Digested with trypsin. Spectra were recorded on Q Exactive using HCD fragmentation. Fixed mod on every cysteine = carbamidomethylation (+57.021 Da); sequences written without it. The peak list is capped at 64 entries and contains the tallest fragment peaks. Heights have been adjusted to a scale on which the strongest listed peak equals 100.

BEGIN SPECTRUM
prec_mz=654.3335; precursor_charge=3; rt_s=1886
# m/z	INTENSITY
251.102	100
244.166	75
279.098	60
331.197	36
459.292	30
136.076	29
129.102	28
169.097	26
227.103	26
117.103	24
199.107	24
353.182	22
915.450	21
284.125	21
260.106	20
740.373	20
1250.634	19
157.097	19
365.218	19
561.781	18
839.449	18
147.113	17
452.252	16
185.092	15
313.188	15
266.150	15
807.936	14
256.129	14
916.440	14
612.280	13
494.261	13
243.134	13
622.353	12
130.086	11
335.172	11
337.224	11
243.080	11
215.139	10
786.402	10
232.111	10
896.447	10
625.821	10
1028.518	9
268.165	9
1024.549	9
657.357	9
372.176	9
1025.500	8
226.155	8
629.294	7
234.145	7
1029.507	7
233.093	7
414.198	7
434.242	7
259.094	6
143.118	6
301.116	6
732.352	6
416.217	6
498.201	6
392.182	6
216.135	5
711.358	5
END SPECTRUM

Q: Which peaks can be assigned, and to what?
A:
147.11  y1
234.15  y2
331.20  y3
494.26  y4
896.45  y8
1025.50  y9
335.17  b6^2
740.37  b7
839.45  b8
561.78  b11^2
129.10  y1-18
130.09  y1-17
216.14  y2-18
313.19  y3-18
157.10  y3-18^2
266.15  internal PPA
268.17  internal PAV
284.13  internal PEG
353.18  internal SPPA
365.22  internal PPAV
629.29  internal PEGMTL
136.08  imm(Y)

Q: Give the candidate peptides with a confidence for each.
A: KVCSPPAVPEGMTLYPSK
Match confidence: confident